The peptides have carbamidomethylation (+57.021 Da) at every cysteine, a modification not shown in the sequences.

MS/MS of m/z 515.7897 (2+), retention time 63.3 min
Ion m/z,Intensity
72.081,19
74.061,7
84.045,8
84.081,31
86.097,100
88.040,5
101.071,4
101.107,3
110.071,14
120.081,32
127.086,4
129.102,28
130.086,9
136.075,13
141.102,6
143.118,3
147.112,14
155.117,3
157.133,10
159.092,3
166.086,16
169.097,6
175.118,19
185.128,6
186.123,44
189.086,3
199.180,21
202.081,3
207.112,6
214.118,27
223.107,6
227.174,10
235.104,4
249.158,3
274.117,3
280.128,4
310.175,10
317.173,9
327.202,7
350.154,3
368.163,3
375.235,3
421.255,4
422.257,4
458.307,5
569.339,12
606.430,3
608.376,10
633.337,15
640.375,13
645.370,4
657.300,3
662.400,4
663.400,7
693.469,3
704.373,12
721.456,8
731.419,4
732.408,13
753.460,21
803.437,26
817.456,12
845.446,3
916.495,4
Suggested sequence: NVIAPLM[Oxidation]TR (99%)
PTMs: oxidation on M7; Formula: C44H79N13O13S; Theoretical neutral mass: 1029.5641 Da; Precursor mass error: +0.7 ppm; Explained intensity: 47%; Cleavages seen: 5 of 8; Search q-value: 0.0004; Order not shown by the fragments: N1-V2, P5-L6, M7-T8
Fragment ions:
72.081 V immonium
74.061 T immonium
86.097 L/I immonium
175.118 y1+
186.123 a2+
214.118 b2+
310.175 b3-NH3+
317.173 y5++
327.202 b3+
569.339 y5-CH4SO+
608.376 b6+
633.337 y5+
640.375 y6-CH4SO+
704.373 y6+
753.460 y7-CH4SO+
817.456 y7+

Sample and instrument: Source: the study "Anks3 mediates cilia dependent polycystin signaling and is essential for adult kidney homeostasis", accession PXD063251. The sample under study is from Mus musculus. Sample conditions: strain: Pkd1 flox/flox; Pax8rtTA; TetOCre; material: primary kidney cell culture; extract: anti-Anks3 immunoprecipitate, 75 kDa gel band. Proteins were subjected to digestion with trypsin. Instrument = Q Exactive Plus.